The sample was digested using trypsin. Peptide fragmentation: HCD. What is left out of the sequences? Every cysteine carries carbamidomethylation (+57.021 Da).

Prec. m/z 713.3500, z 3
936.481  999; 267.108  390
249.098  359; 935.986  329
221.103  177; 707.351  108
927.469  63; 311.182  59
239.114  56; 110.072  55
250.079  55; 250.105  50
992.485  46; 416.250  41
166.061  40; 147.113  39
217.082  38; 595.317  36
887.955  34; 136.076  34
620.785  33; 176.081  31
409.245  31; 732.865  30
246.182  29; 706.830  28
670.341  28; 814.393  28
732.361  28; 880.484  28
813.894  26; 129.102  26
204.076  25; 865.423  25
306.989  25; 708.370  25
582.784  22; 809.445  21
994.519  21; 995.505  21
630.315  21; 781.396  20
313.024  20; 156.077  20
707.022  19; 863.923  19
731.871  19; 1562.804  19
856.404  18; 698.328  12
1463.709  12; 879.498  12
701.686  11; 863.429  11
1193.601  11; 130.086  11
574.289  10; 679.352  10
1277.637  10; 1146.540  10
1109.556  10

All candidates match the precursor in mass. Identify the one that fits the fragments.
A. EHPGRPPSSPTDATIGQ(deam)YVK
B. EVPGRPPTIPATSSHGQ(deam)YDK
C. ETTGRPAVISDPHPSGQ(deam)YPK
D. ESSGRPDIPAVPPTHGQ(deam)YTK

EHPGRPPSSPTDATIGQ(deam)YVK, labeled A. Ion matches (b and y): 14 for A, 1 for B, 1 for C and 3 for D.

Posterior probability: 90%
Fragment ions: immonium H (110.072), y1-H2O (129.102), y1-NH3 (130.086), immonium Y (136.076), y1 (147.113), int TD (217.082), a2 (239.114), y2 (246.182), b2-H2O (249.098), b2 (267.108), int PGR (311.182), y3 (409.245), y5 (595.317), b12-H2O++ (620.785), y19+++ (670.341), b14-H2O++ (706.830), precursor-H2O+++ (707.351), y14++ (732.865), y15++ (781.396), y7 (809.445), b17-H2O++ (856.404), b17++ (865.423), y8 (880.484), y17++ (887.955), y18-H2O++ (927.469), y18++ (936.481), y9 (995.505), y11 (1193.601)